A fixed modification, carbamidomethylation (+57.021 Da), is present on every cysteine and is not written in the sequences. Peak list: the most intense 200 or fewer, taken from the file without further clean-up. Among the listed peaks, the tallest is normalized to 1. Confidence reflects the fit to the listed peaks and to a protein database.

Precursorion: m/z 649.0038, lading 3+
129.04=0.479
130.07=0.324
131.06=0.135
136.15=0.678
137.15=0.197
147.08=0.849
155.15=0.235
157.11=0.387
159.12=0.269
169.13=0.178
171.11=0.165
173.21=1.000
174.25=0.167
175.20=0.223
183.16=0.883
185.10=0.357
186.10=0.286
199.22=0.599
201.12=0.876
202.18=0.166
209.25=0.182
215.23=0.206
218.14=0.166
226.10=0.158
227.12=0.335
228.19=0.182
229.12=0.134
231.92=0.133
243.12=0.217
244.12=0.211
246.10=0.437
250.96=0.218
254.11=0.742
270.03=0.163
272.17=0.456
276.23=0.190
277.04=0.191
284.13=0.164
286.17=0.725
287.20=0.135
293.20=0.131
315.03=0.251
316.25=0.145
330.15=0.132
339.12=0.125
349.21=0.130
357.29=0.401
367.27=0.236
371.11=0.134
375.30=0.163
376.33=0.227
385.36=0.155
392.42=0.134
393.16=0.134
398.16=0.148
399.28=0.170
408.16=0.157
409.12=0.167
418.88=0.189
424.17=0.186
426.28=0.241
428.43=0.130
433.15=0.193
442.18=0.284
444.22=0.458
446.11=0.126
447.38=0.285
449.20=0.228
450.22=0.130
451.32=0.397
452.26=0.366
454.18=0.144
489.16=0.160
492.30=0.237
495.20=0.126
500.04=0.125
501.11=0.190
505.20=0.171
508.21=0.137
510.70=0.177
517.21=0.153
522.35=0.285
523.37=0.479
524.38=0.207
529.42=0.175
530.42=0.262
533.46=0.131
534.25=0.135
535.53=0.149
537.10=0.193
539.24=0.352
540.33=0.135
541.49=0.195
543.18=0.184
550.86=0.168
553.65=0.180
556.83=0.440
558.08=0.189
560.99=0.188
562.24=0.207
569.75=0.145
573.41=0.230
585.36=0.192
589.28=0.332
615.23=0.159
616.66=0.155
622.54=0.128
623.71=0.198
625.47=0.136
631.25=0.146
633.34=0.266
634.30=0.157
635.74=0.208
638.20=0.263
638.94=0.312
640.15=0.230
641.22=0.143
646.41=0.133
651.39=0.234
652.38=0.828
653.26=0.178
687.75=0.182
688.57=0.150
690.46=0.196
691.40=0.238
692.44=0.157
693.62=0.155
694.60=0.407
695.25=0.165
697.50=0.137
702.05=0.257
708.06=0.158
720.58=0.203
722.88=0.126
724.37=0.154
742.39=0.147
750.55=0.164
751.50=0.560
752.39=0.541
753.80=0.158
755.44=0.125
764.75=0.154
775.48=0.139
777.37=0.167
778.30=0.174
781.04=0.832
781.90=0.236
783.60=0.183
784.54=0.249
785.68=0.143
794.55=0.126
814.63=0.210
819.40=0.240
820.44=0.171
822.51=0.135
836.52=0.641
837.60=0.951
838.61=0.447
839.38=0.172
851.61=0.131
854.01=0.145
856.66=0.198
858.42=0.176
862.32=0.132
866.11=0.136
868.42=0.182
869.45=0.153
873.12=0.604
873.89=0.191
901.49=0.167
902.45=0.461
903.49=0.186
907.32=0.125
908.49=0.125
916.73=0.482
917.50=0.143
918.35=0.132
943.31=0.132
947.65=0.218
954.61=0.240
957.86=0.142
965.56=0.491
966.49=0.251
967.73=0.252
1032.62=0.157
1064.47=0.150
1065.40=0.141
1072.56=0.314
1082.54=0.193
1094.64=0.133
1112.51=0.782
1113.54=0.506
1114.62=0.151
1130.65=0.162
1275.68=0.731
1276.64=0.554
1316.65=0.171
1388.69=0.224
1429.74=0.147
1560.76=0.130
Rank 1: LSALGDLYFEGKEFEVK
Est. probability: 99%
Modified residues: none
Precursor neutral mass: 1943.990 Da
Fragment annotation: y_1-H2O (129.04), immonium Y (136.15), y_1 (147.08), a_2 (173.21), b_2-H2O (183.16), b_2 (201.12), y_2 (246.10), b_3 (272.17), b_4-H2O (367.27), y_3 (375.30), b_4 (385.36), y_4 (522.35), y_9^2+ (556.83), y_5-H2O (633.34), y_5 (651.39), b_7-H2O (652.38), b_7-H2O iso1 (653.26), y_13^2+ (781.04), y_7-NH3 (819.40), y_7 (836.52), y_14^2+ (837.60), y_15^2+ (873.12), y_16^2+ (916.73), y_8 (965.56), y_8 iso1 (966.49), y_9 (1112.51), y_9 iso1 (1113.54), y_10 (1275.68), y_10 iso1 (1276.64), y_11 (1388.69), y_13 (1560.76)

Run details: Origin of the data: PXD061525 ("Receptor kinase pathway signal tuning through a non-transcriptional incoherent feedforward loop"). The sample was taken from Arabidopsis thaliana. Recorded for this sample: treatment: CLE45 peptide; material: seedlings; dose: 20 nM; time: 2 h treatment; extract: anti-GFP immunoprecipitate, MAKR5 gel band 60-100 kDa. Proteolytic enzyme: trypsin. Data acquired on Orbitrap Fusion. MS2 resolution: low (0.5 m/z tolerance).